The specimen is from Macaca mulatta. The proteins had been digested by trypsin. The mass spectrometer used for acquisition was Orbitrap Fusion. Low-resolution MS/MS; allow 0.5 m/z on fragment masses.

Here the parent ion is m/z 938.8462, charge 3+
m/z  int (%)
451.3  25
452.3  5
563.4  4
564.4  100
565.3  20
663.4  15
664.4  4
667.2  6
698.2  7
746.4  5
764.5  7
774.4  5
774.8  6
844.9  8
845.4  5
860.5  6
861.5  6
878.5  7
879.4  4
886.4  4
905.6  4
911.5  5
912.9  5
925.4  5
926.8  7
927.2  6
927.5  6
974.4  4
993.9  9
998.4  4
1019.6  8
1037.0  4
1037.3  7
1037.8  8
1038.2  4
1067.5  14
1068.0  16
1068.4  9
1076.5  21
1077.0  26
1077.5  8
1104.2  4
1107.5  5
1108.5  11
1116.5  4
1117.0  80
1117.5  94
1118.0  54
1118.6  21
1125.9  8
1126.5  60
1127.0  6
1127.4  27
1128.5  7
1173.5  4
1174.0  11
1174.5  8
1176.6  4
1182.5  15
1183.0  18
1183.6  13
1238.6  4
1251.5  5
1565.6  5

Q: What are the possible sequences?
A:
#1 (tmtpro)-AFC(cam)DLSQPQTLEELNTVLK(tmtpro) 0.99

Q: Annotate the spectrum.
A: y1 (451.3), y2 (564.4), y3 (663.4), y4 (764.5), y5 (878.5), y12²⁺ (844.9), b5 (911.5), b6 (998.4), b7 (1126.5), b11 (1565.6), b16²⁺ (1077.0), b18²⁺ (1183.0), y4-H2O (746.4), y5-H2O (860.5), b7-H2O (1108.5), b11-H2O²⁺ (774.4), b16-H2O²⁺ (1067.5), b17-H2O²⁺ (1117.5), b18-H2O²⁺ (1173.5), y1 13C (452.3), y2 13C (565.3), y3 13C (664.4), y5 13C (879.4)